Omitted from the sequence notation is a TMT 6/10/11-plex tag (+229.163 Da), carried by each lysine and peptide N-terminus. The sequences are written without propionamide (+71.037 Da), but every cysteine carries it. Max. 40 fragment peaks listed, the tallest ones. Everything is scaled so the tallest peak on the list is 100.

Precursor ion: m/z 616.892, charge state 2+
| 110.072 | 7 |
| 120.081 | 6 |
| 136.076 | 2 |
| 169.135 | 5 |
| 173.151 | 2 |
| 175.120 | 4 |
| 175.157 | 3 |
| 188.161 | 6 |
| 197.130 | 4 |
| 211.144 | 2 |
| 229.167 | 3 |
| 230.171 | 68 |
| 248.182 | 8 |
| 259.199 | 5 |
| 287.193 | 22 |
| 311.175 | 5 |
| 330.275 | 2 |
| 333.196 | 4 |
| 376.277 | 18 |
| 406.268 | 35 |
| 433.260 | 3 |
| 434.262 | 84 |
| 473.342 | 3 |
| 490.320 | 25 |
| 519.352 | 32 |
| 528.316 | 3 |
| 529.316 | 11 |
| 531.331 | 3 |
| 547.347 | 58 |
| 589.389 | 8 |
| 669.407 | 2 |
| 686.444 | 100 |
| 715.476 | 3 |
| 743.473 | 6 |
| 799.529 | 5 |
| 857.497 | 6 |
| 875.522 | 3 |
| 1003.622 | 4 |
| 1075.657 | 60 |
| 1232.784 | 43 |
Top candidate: GFIPVNK [99%]
Mods: only the fixed ones
Formula: C53[13C]8H99N11[15N]2O13
Bonds covered: 6 of 6
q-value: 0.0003
From protein: Apoptosis-inducing factor 3 (Aifm3, Q3TY86)
Residues the ladder does not order: none
Annotated peaks: immonium F = 120.081; int PV-28 = 169.135; int PV = 197.130; int IP = 211.144; cleaved tag = 230.171; a1 = 259.199; b1 = 287.193; int PVN = 311.175; y1 = 376.277; a2 = 406.268; b2 = 434.262; y2 = 490.320; a3 = 519.352; b3 = 547.347; y3 = 589.389; y4 = 686.444; a5 = 715.476; b5 = 743.473; y5 = 799.529; precursor = 1232.784

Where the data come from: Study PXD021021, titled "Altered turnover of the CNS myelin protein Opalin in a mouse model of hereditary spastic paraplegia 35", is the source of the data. The sample was sourced from Mus musculus. Conditions of this sample: material: brain myelin; mixed conditions: wild type and FA2H knockout at 6, 13 and 17 months. Enzymatic digestion was performed using trypsin. These spectra were measured on LTQ Orbitrap Velos. Charge deconvolution was applied to those fragments whose charge was readable.